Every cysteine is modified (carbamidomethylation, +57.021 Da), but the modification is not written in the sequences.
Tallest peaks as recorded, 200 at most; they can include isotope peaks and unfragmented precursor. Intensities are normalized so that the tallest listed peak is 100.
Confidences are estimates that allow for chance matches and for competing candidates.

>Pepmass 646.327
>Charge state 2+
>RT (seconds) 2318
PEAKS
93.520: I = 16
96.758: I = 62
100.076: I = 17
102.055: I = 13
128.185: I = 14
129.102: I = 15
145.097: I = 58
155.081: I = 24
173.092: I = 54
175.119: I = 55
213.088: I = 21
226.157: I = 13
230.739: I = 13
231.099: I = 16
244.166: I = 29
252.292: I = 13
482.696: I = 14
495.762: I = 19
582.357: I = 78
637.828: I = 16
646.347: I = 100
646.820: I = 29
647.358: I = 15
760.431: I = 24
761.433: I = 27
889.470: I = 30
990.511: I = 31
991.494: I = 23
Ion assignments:
175.12,y1 +R
760.43,y6
889.47,y7 +E
990.51,y8 +T
495.76,y8++
173.09,b2 +AT
155.08,b2-H2O
145.10,a2
213.09,internal-TE-H2O
231.10,internal-TE
102.06,imm E
Likeliest peptide: ATETEESLQKR, very strong
PTMs: none; Formula: C52H90N16O22; Matched intensity: 41%; Bonds covered: 5 of 10; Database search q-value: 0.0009; From protein: guanylate kinase (TRIADDRAFT_50000, B3RRU9); Precursor neutral mass: 1290.639 Da; Order not fixed by the main ion series: A1-T2, E6-K10

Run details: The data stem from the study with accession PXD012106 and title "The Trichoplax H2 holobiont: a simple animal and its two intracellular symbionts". Sample: Trichoplax sp. H2. Conditions of this sample: material: whole animals. Proteins were subjected to digestion with trypsin. MS instrument: Q Exactive | fragmentation: HCD.